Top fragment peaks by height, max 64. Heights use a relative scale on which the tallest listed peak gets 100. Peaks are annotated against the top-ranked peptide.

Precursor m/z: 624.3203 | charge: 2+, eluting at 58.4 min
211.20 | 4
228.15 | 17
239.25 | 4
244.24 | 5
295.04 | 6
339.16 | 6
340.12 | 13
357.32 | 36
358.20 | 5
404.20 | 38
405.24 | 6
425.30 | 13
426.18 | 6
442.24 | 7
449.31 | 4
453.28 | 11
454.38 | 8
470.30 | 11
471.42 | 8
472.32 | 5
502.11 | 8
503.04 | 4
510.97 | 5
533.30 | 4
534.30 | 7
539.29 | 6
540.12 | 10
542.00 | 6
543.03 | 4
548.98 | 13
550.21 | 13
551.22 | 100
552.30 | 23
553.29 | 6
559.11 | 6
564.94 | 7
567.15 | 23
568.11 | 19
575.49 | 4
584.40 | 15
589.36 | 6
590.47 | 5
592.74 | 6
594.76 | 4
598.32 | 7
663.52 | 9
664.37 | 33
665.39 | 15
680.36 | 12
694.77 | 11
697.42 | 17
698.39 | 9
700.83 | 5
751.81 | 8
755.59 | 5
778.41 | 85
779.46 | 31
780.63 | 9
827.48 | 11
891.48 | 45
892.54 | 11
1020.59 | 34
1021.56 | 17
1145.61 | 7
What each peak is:
mz,ion
211.20,b(2)-17
228.15,b(2)
339.16,b(3)-18
340.12,b(3)-17
357.32,b(3)
358.20,b(3)+i
404.20,y(3)
405.24,y(3)+i
442.24,a(4)
453.28,b(4)-17
470.30,b(4)
510.97,y(8)^2
533.30,y(4)-18
534.30,y(4)-17
551.22,y(4)
552.30,y(4)+i
584.40,b(5)
664.37,y(5)
665.39,y(5)+i
680.36,b(6)-17
697.42,b(6)
698.39,b(6)+i
778.41,y(6)
779.46,y(6)+i
827.48,b(7)-17
891.48,y(7)
892.54,y(7)+i
1020.59,y(8)
1021.56,y(8)+i
Suggested sequence: INELNLFNDR
Certainty: 99%
Modified residues: none | Chemical formula: C54H86N16O18 | Theoretical neutral mass: 1246.6306 Da | Mass error: -3.6 ppm | Cleavages seen: 6 of 9 | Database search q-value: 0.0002 | Measured neutral mass: 1246.626 Da | Order taken from the database: I1-N2, N8-R10

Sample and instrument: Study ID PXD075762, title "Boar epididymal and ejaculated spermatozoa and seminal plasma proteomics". The biological source of the sample is Sus scrofa domesticus. The sample: strain: Pietrain; material: ejaculated spermatozoa; health: mature fertile; fraction: gel band 3; extract: SDS extraction, SDS-PAGE in-gel tryptic digest. The proteins had been digested by trypsin. Fragment spectra were generated by CID and measured on LTQ Orbitrap Velos. MS2 resolution: low (0.5 m/z tolerance).